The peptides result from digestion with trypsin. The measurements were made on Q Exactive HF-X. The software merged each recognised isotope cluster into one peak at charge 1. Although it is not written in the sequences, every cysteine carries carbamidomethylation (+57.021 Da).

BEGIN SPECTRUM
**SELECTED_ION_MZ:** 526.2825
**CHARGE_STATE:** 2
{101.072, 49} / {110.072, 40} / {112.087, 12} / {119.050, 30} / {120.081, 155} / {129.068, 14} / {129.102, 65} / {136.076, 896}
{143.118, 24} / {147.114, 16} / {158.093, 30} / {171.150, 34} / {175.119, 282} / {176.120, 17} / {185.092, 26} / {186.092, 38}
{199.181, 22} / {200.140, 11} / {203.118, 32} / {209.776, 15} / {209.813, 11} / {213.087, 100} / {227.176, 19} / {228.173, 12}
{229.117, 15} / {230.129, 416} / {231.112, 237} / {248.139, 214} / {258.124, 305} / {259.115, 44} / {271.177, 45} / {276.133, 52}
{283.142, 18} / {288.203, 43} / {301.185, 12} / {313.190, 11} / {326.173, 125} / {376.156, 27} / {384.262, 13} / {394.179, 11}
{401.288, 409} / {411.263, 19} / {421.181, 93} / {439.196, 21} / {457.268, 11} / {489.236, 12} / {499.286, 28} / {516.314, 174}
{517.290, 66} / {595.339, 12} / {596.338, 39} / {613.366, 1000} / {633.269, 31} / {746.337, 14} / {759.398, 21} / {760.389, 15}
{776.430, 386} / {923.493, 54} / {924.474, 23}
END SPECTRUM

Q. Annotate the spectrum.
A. 175.119 y1 +R | 288.203 y2 +I | 401.288 y3 +L | 516.314 y4 +N(+0.98) | 613.366 y5 +P | 776.430 y6 +Y | 923.493 y7 +F | 276.133 b2 +QF | 439.196 b3 +Y | 158.093 y1-NH3 | 271.177 y2-NH3 | 384.262 y3-NH3 | 499.286 y4-NH3 | 596.338 y5-NH3 | 759.398 y6-NH3 | 258.124 b2-H2O | 421.181 b3-H2O | 633.269 b5-H2O | 101.072 a1 | 248.139 a2 | 185.092 internal-PN(+0.98)-CO | 199.181 internal-LI-CO | 213.087 internal-PN(+0.98) | 227.176 internal-LI | 229.117 internal-N(+0.98)L | 326.173 internal-PN(+0.98)L | 489.236 internal-YPN(+0.98)L | 112.087 imm. R-NH3 | 120.081 imm. F | 136.076 imm. Y | 176.120 y1 13C

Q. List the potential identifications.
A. QFYPN(+0.98)LIR [99%]

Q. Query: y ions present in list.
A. y1, y2, y3, y4, y5, y6 and y7.